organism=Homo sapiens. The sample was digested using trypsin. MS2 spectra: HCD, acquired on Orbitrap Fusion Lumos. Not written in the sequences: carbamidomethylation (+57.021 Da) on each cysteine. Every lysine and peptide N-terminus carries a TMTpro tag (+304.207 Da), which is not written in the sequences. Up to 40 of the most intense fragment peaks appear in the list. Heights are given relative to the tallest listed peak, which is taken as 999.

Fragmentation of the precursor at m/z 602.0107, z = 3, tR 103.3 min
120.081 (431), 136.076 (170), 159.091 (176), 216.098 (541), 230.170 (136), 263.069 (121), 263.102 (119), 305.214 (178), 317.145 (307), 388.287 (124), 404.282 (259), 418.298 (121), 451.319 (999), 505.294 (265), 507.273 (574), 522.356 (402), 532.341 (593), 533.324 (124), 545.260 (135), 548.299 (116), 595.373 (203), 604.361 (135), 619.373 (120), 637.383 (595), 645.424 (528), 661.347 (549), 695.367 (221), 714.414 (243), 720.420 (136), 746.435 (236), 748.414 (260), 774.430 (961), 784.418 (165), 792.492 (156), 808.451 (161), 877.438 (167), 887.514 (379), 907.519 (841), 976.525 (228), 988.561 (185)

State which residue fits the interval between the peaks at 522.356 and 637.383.
Observed 115.027, residue mass 115.027, matched to aspartate (D).

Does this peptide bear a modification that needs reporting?
Yes. Modification list: oxidation on M7.

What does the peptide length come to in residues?
10 residues long.

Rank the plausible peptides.
VQIFDLM[Oxidation]DAK (prob. 0.99)

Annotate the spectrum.
y1 +K 451.319, y2 +A 522.356, y3 +D 637.383, y4 +M[Oxidation] 784.418, b1 +V 404.282, b2 +Q 532.341, b3 +I 645.424, b4 +F 792.492, b5 +D 907.519, y3-H2O 619.373, y4-CH4SO 720.420, int M[Oxidation]D 263.069, int FD 263.102, immonium F 120.081, cleaved tag 305.214

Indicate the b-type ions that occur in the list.
b1, b2, b3, b4 and b5.

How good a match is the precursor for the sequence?
Expected m/z 602.0105; deviation +0.3 ppm.

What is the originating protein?
Serine/threonine-protein kinase Nek7 (NEK7, Q8TDX7), residues 65 to 74.